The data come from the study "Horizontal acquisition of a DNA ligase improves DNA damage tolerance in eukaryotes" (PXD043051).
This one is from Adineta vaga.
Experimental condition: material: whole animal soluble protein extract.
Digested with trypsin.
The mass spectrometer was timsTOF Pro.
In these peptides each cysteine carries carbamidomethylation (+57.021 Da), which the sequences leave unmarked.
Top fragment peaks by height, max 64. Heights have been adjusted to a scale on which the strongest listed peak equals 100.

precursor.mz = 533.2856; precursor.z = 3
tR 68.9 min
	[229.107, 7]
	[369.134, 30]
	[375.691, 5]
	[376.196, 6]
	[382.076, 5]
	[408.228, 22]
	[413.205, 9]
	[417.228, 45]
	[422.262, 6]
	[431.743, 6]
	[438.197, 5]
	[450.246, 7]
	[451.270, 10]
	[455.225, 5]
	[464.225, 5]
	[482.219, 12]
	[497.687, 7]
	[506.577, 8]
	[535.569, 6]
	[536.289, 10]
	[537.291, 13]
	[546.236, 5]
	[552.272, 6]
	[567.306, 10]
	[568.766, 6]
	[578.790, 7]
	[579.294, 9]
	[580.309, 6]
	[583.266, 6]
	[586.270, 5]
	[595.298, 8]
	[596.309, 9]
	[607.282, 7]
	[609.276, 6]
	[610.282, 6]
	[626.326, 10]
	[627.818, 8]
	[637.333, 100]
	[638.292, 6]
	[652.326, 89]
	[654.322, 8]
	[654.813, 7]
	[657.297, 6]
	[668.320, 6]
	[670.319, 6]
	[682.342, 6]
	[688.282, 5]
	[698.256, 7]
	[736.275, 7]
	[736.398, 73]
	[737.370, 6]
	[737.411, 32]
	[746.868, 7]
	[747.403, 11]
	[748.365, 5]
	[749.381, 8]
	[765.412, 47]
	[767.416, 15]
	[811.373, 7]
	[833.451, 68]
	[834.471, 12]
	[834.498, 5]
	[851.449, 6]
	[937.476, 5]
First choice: ACHLLGIPVTDFVR (90%)
Chemical formula: C72H116N20O19S | Error: -6.0 ppm | Bonds covered: 8 of 13 | Measured neutral mass: 1596.835 Da | Order not fixed by the main ion series: A1-H3, D11-R14
Peak annotations: y4 536.289 | y5 637.333 | y6 736.398 | y7 833.451 | y7++ 417.228 | b3 369.134 | b4 482.219 | b5 595.298 | b6 652.326 | b7 765.412 | y7-H2O++ 408.228 | b7-H2O 747.403 | b11-H2O++ 580.309 | a5 567.306 | a7 737.411 | int(PVTD) 413.205